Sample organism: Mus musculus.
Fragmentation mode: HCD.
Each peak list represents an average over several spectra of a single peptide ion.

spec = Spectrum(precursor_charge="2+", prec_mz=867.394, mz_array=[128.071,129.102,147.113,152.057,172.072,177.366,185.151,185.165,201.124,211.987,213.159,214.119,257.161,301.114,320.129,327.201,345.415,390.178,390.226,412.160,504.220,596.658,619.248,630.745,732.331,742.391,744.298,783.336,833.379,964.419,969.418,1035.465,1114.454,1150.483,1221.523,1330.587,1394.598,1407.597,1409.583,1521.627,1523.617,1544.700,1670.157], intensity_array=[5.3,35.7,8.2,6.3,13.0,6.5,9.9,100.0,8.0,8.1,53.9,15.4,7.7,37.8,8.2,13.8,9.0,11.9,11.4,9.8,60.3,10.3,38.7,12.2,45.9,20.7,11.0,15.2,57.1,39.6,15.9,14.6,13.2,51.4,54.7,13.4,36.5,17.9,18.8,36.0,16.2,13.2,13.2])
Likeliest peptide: IVNGEADAMTLDGGHAY [firm, 99%]
Modifications: none; Matched intensity: 66%; Cleavages seen: 11 of 16; Taxon: Mus musculus; Residues the ladder does not order: I1-V2, G4-E5, H15-Y17
Interpreted peaks:
* 172.072 = internal NG
* 185.165 = a2
* 213.159 = b2
* 214.119 = internal VN
* 301.114 = internal NGE
* 327.201 = b3
* 390.178 = y3
* 504.220 = y5
* 619.248 = y6
* 732.331 = y7
* 833.379 = y8
* 964.419 = y9
* 1035.465 = y10
* 1150.483 = y11
* 1221.523 = y12
* 1407.597 = y14
* 1521.627 = y15